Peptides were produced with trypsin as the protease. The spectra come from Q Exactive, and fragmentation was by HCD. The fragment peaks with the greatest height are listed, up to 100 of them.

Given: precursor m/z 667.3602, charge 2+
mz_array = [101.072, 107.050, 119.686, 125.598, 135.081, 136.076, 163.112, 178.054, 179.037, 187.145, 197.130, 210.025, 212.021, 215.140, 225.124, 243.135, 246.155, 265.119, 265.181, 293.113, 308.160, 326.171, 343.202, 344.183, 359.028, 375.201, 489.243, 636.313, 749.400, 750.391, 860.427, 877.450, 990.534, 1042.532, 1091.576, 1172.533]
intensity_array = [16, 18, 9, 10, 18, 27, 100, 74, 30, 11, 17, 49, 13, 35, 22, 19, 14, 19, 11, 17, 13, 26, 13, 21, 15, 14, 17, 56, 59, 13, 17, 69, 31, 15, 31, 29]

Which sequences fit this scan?
ELTLQIFNEAR, almost certain

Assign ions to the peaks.
101.072 -> immonium Q, 215.140 -> a2, 225.124 -> b2-18, 243.135 -> b2, 246.155 -> y2, 326.171 -> b3-18, 343.202 -> TLQ internal, 344.183 -> b3, 375.201 -> y3, 489.243 -> y4, 636.313 -> y5, 749.400 -> y6, 860.427 -> y7-17, 877.450 -> y7, 990.534 -> y8, 1091.576 -> y9

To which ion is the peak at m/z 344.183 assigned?
The signal at m/z 344.183 corresponds to b3, namely the first 3 residues (ELT), charge 1+.

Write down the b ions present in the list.
b2 and b3.